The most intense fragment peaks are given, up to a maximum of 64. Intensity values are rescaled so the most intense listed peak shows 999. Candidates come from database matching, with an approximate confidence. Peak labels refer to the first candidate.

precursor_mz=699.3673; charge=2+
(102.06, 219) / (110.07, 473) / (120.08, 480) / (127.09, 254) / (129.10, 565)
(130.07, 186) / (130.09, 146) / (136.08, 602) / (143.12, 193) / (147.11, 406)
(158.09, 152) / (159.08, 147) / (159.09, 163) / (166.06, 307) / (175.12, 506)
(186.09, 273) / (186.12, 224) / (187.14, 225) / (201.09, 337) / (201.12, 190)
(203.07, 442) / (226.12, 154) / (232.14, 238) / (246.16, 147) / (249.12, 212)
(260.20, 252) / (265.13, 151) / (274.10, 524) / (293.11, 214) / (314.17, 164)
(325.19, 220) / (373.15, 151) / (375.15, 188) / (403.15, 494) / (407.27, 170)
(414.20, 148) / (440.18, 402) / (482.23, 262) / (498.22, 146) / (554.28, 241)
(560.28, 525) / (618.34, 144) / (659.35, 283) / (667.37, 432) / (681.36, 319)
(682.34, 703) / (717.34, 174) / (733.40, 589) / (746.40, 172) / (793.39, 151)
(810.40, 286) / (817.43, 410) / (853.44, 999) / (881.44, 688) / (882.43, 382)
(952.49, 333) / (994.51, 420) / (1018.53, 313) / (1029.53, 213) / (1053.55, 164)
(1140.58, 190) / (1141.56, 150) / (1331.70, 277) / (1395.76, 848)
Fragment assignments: 175.12 y1 +R, 232.14 y2 +G, 554.28 y5 +NAH, 667.37 y6 +L, 853.44 y7 +W, 952.49 y8 +V, 1053.55 y9 +T, 1140.58 y10 +S, 1029.53 b10, 158.09 y1-NH3, 618.34 y11-H2O^2, 110.07 imm. H, 159.09 imm. W
Putative IDs:
* SGLSTVWLNAHGR: confident, 99%
Mods: none; Molecular formula: C61H96N20O18; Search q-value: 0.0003; Precursor neutral mass: 1396.720 Da; Residues the ladder does not order: S1-L3, N9-A10

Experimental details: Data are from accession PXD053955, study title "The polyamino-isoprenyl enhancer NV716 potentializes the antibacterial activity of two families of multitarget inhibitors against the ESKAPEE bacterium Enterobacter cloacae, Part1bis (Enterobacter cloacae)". Organism(s): Enterobacter cloacae. Recorded for this sample: strain: ATCC 23355; material: cell lysate; extract: streptavidin enrichment of click-labelled proteins. The sample was digested using trypsin. MS used: Q Exactive Plus. The software merged each recognised isotope cluster into one peak at charge 1.